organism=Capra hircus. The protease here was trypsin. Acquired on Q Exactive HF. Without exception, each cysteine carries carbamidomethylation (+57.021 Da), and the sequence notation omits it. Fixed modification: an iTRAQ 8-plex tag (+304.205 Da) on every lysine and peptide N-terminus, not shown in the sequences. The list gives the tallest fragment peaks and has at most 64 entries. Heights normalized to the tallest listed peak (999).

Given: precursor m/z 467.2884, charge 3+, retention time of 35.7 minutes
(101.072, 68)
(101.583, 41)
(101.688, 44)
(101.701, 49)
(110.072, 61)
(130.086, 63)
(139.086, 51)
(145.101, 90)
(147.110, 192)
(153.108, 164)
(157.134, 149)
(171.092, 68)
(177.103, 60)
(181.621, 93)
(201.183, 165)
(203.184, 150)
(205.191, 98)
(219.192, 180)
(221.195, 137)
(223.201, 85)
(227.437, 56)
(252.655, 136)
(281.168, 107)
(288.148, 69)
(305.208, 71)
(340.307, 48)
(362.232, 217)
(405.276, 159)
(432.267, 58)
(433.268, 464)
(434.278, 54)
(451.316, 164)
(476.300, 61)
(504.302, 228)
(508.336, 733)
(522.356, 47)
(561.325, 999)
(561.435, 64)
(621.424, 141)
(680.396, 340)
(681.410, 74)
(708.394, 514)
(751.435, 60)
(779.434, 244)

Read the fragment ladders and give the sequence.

The neutral mass of the precursor (m/z 467.2884, 3+) is 1398.843 Da.

y ions: C-terminus first, starting mass water plus a proton (19.018):
y1 451.316: +432.298 = K(+304.21)
y2 508.336: +57.020 = G
y3 621.424: +113.088 = L/I
Between the last y ion and the whole peptide (MH+): 778.43 = a gap, not read here

b ladder as read from the N-terminus, with a proton (1.007) as the base:
b1 362.232: +361.225 = G with the terminal +304.21
b2 433.268: +71.036 = A
b3 504.302: +71.034 = A
b4 561.325: +57.023 = G
b5 708.394: +147.069 = F
b6 779.434: +71.040 = A
From the end of the b ladder to the whole peptide (MH+, less water): 602.41 = a gap, not read here

Peptide matched to the spectrum: GAAGFAIGK, computed mass 1398.844 Da. Caveat: nothing in these steps tells L from I.

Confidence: secure
Assigned peaks: 305.208 intact tag, 362.232 b1, 405.276 a2, 433.268 b2, 451.316 y1, 504.302 b3, 508.336 y2, 561.325 b4, 621.424 y3, 680.396 a5, 708.394 b5, 751.435 a6, 779.434 b6